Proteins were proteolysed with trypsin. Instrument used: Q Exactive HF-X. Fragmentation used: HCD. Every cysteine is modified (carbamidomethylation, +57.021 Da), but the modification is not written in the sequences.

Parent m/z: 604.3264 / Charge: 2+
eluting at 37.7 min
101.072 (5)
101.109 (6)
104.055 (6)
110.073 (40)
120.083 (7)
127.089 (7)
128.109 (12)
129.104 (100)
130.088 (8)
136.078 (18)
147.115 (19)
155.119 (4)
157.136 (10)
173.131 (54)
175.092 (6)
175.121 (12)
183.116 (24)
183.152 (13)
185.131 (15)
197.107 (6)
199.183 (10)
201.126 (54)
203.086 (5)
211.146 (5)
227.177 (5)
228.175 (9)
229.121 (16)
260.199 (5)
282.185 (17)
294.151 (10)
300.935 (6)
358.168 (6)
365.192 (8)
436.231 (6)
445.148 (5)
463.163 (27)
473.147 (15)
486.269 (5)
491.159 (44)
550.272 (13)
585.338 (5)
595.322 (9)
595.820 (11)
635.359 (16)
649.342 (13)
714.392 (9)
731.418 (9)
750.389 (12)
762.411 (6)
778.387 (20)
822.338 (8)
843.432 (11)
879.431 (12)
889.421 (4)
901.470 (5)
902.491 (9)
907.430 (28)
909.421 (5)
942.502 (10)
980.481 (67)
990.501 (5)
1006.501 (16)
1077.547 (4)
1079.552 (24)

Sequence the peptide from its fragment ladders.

Charge 2+ and m/z 604.3264 put the neutral mass of the precursor at 1206.638 Da.

y series (read from the C-terminus; start 19.018, water plus a proton):
y1 175.121: +156.103 = R
y ion 635.359: +460.238 = a gap, not read here
y ion 750.389: +115.030 = D
y ion 879.431: +129.042 = E
y ion 980.481: +101.050 = T
y ion 1079.552: +99.071 = V
MH+ minus the last y ion: 128.09 = K

These singly charged ions give only part of the sequence: KVTED[460.238 Da]R.

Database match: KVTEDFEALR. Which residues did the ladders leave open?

- FEAL: calculated 460.232, observed 460.238
Calculated mass 1206.624 Da; observed 1206.638 Da.

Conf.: 0.99
Fragment ions:
175.121 → y1
635.359 → y5
750.389 → y6
879.431 → y7
980.481 → y8
1079.552 → y9
228.175 → b2
211.146 → b2-NH3
101.109 → a1
595.322 → precursor-H2O++
595.820 → precursor-NH3++
120.083 → immonium F
Probable second peptide in the scan: VTVEEVNAAM[Oxidation]K/2 at m/z 603.81, with y1 147.115, b2 201.126, y2 294.151, y3 365.192, y4 436.231, y5 550.272, y6 649.342, y7 778.387, y8 907.430, y9 1006.501